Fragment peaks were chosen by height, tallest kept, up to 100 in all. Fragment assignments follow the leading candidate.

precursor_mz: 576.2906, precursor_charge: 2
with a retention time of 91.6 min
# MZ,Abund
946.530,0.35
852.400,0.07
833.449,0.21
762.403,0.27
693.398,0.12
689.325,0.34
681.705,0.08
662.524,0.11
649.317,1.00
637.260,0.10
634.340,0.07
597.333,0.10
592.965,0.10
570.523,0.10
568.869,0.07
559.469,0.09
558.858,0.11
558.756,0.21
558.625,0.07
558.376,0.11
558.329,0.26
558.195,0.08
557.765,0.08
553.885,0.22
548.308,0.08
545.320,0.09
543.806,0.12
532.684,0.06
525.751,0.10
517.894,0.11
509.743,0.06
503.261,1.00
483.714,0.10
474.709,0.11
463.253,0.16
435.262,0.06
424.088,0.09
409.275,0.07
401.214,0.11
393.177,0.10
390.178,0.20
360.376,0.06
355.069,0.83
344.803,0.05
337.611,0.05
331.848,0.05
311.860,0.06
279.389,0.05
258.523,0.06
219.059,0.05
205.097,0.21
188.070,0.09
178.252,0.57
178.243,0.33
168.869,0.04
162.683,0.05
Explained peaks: 205.097: y_1, 390.178: y_3, 435.262: a_4, 463.253: b_4, 503.261: y_4, 649.317: b_6, 689.325: y_6, 762.403: b_7
Peptide matches: {"VSYLGELGQW": "very likely"}
Modifications: none
Formula: C54H78N12O16
Monoisotopic mass: 1150.5659 Da
Precursor error: +0.7 ppm
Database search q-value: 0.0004
Protein: Lymphocyte antigen 75 (LY75, O60449)
Taxon: Homo sapiens
Observed mass: 1150.567 Da
Residues the ladder does not order: V1-L4, G5-E6, G8-Q9

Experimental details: Derived from Homo sapiens. Conditions of this sample: material: CD34-enriched hematopoietic progenitor cells from mobilized blood; clinical group: benign (no hematological malignancy); extract: HLA class I peptides (W6/32 immunoaffinity); method: nano-LC-MS/MS, Orbitrap Fusion Lumos, CID, positive. A protease was not used on the sample before the peptides were measured. Peptide fragmentation: CID.